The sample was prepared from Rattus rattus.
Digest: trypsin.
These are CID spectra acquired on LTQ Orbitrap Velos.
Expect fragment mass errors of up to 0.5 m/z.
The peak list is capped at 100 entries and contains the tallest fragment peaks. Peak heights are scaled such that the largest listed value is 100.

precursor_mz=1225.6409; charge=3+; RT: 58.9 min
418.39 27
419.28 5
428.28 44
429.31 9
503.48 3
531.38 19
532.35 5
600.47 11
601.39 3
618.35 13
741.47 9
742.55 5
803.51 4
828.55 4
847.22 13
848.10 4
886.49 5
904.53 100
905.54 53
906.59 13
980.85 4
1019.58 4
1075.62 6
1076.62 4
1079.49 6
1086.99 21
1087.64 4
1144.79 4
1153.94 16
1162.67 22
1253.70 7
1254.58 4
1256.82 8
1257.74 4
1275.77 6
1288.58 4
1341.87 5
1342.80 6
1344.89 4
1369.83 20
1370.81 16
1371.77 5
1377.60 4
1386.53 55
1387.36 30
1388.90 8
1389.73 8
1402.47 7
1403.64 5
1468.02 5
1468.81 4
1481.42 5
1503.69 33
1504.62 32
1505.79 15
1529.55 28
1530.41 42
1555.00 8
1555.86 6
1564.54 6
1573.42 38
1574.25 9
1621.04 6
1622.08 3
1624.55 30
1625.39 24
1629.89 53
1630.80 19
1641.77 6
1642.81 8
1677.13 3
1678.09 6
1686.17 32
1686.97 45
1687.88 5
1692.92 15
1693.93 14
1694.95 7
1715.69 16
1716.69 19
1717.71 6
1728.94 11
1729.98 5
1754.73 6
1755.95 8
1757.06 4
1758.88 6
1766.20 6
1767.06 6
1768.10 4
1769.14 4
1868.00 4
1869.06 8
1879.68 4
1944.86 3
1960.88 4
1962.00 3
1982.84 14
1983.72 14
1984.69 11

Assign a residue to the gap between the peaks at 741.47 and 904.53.
The observed gap, 163.06, agrees with the residue mass of tyrosine (Y), 163.06.

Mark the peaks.
418.39 = b1; 419.28 = b1 13C; 428.28 = y4; 429.31 = y4 13C; 503.48 = a2; 531.38 = b2; 532.35 = b2 13C; 600.47 = b3-H2O; 601.39 = b3-H2O 13C; 618.35 = b3; 741.47 = y7; 742.55 = y7 13C; 828.55 = b5; 847.22 = b13++; 886.49 = y8-H2O; 904.53 = y8; 905.54 = y8 13C; 1019.58 = y9; 1086.99 = b18++ or y30+++; 1153.94 = y21++; 1253.70 = y11; 1254.58 = y11 13C; 1256.82 = b9; 1257.74 = b9 13C; 1341.87 = a10; 1369.83 = b10; 1370.81 = b10 13C; 1386.53 = b23++; 1388.90 = y25++; 1468.02 = b24++; 1503.69 = y13; 1504.62 = y13 13C; 1529.55 = y28++; 1624.55 = b27++; 1692.92 = b13; 1693.93 = b13 13C; 1715.69 = y15; 1716.69 = y15 13C; 1982.84 = y18; 1983.72 = y18 13C

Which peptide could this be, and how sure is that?
[+304.2054]-LLSPIASNRLPPEPGLPDSYSFDYPTDVGPR (near certain)

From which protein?
Ribonucleoprotein PTB-binding 1 (Raver1, Q5XI28, Rattus norvegicus), residues 574 to 604 (not unique: other genes encoding it, 1).

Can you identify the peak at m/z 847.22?
For m/z 847.22, the assignment is b13++: the first 13 residues (LLSPIASNRLPPE), charge 2+.